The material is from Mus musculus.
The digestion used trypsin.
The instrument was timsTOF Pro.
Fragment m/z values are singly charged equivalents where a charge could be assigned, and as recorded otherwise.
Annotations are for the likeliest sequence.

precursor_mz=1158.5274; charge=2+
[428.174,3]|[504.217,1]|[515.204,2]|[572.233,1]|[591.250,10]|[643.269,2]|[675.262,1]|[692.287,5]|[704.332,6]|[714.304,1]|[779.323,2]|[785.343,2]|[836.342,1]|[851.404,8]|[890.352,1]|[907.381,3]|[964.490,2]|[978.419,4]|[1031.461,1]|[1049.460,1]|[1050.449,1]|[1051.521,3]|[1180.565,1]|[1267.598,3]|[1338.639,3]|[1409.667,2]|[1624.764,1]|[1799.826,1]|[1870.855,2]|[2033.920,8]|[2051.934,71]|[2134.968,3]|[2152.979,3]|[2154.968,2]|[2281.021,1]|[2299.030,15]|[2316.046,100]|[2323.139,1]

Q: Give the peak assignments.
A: 504.217 y4; 591.250 y5 +S; 704.332 y6 +I; 851.404 y7 +F; 964.490 y8 +L; 1051.521 y9 +S; 1180.565 y10 +E; 1267.598 y11 +S; 1338.639 y12 +A; 1409.667 y13 +A; 1624.764 y16 +SGA; 2051.934 y20; 2152.979 y21 +T; 692.287 b6; 779.323 b7 +S; 836.342 b8 +G; 907.381 b9 +A; 978.419 b10 +A; 1049.460 b11 +A; 2134.968 b21; 2033.920 y20-H2O; 675.262 b6-NH3; 890.352 b9-NH3; 2316.046 p; 572.233 PSNESG internal

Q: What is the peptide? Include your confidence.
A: YTPSNESGAAASESLFISNHAY
ID confidence: 99%